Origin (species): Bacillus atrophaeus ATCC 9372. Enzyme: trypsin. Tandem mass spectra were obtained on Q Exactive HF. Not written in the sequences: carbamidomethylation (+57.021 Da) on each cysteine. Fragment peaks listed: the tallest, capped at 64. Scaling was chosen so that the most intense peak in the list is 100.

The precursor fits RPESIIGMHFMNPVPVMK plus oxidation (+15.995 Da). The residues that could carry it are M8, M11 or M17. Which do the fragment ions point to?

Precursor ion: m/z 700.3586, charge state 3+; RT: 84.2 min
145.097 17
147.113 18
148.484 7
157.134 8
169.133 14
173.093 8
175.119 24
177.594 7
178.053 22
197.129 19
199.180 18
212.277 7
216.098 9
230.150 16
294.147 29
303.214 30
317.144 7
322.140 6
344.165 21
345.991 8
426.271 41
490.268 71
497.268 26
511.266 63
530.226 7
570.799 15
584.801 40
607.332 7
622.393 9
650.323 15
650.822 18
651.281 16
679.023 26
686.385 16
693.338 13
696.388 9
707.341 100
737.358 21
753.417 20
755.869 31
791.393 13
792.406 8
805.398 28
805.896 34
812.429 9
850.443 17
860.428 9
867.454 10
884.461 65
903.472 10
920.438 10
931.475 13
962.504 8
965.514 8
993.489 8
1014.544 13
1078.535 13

What is seen for y4 at 490.268, b12^2 at 707.341 and b13^2 at 755.869 fits M17 and does not fit M11. For y4 at 490.268, b12^2 at 707.341 and b8 at 884.461, M17 gives a match and placement on M8 gives none. The answer is M17, corresponding to RPESIIGMHFMNPVPVM[Oxidation]K.

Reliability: 0.99
Labelled peaks:
y1	147.113
int. PV-CO	169.133
int. PV	197.129
y2-CH4SO	230.150
y2	294.147
int. PVM[Oxidation]	344.165
y4-CH4SO	426.271
y4	490.268
b9^2	511.266
b10^2	584.801
y6-CH4SO	622.393
b11^2	650.323
b11^2 13C	650.822
precursor-CH4SO^3	679.023
y6	686.385
b12^2	707.341
b7	753.417
b13^2	755.869
b14^2	805.398
b14^2 13C	805.896
b8	884.461
b16^2	903.472
y8	931.475
y9-CH4SO	1014.544
y9	1078.535